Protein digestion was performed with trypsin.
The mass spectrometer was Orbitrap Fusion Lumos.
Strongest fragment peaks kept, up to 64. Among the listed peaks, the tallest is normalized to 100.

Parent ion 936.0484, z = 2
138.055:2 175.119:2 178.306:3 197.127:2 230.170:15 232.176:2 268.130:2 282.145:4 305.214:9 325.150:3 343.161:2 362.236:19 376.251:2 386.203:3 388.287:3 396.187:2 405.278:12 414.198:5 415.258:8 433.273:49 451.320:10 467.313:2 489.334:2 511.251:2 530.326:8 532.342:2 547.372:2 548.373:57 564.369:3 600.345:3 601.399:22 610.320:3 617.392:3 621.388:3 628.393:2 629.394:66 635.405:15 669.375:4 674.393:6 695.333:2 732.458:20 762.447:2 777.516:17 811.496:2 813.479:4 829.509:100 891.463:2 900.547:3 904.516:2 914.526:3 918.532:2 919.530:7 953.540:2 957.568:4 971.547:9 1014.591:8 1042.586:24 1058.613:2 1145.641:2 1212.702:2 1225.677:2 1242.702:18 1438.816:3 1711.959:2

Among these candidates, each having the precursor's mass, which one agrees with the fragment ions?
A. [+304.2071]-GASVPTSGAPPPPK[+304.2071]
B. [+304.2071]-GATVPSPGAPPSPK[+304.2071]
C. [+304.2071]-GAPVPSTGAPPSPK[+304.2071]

C fits best. Counting the matched b and y ions gives 6 for A, 13 for B and 19 for C.

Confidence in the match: 0.99
Matched peaks: 197.13: int(PV); 282.15: int(PPS); 305.21: tag ion; 343.16: int(PSTG); 362.24: b1; 405.28: a2; 414.20: int(PSTGA); 415.26: b2-H2O; 433.27: b2; 451.32: y1; 511.25: int(PSTGAP); 530.33: b3; 548.37: y2; 601.40: a4; 617.39: y3-H2O; 629.39: b4; 635.41: y3; 732.46: y4; 811.50: y5-H2O; 813.48: b6; 829.51: y5; 900.55: y6; 914.53: b7; 953.54: b8-H2O; 957.57: y7; 971.55: b8; 1014.59: a9; 1042.59: b9; 1058.61: y8; 1145.64: y9; 1225.68: y10-NH3; 1242.70: y10; 1438.82: y12